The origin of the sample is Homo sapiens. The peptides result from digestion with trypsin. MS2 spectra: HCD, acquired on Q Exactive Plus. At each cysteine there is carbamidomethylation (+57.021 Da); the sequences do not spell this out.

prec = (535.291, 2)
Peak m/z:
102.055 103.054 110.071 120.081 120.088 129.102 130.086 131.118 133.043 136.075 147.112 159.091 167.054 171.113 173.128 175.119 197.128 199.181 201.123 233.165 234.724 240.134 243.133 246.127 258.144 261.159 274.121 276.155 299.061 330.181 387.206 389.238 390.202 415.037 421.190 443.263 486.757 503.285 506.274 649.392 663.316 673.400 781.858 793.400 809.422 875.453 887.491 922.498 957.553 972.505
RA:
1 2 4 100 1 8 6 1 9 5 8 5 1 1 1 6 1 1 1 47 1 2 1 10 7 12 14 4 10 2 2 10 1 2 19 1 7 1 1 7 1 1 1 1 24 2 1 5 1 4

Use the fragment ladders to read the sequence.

Precursor neutral mass is 1068.567 Da (m/z 535.291, charge state 2+).

y series | from C-terminus | start H2O + H+ (19.018):
y1 147.112: +128.094 = K
y2 276.155: +129.043 = E
y3 389.238: +113.083 = L/I
y5 649.392: +260.154 = a gap that fits F + L/I (order open)
y6 809.422: +160.030 = C(+57.02)
y7 922.498: +113.076 = L/I
End of the y ladder to MH+: 147.08 = F

The b-ion series, read from the N-terminus, with a start of 1.007 (one proton):
b2 261.159: +260.152 = a gap that fits F + L/I (order open)
b3 421.190: +160.031 = C(+57.02)

From these steps alone: FLC<gap 260.154>LEK. L is written for L/I.

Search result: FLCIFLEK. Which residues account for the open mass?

IF accounts for the 260.154 gap (calc. 260.152).
The peptide's calculated mass is 1068.568 Da.

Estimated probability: 0.99
Fragment ions: 102.055 -> imm. E, 120.081 -> imm. F, 129.102 -> y1-H2O, 130.086 -> y1-NH3, 133.043 -> imm. C(cam), 147.112 -> y1, 233.165 -> a2, 243.133 -> internal LE, 246.127 -> internal LC-CO, 258.144 -> y2-H2O, 261.159 -> b2, 274.121 -> internal LC, 276.155 -> y2, 387.206 -> internal LCI, 389.238 -> y3, 390.202 -> internal FLE, 421.190 -> b3, 503.285 -> internal IFLE, 649.392 -> y5, 809.422 -> y6, 922.498 -> y7